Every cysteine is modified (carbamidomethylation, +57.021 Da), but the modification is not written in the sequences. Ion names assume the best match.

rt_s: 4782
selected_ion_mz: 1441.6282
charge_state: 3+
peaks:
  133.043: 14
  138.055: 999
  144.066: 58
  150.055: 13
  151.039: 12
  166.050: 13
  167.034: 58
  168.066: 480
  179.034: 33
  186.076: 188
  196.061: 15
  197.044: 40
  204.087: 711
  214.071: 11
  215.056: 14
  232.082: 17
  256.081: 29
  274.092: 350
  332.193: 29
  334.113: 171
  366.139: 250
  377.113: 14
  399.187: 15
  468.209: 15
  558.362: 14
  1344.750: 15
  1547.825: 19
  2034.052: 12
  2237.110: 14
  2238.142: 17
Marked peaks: y3 +GQK (332.193), y5 +LI (558.362), y12 (1344.750), b3 +TDC (377.113), oxonium HexNAc fragment (138.055), oxonium HexNAc fragment (144.066), oxonium HexNAc-2H2O (168.066), oxonium HexNAc-H2O (186.076), oxonium HexNAc (204.087), oxonium NeuAc-H2O (274.092), oxonium HexHexNAc (366.139), Y0 (2034.052), Y1 (2237.110), immonium C(cam) (133.043)
Likeliest peptide: TDCLSLPVFNDTILIGQK plus an N-glycan near 2288 Da; its composition is open, taking the precursor as the M+1 isotope peak
Confidence: 0.90
Observed mass: 4321.863 Da

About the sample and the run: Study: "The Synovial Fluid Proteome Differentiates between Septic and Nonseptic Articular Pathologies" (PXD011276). Source organism: Equus caballus. The sample: material: synovial fluid; health: osteoarthritis; extract: ProteoMiner low-abundance protein enrichment, on-bead tryptic digest. Protein digestion was performed with trypsin. What were the spectra measured on? Q Exactive.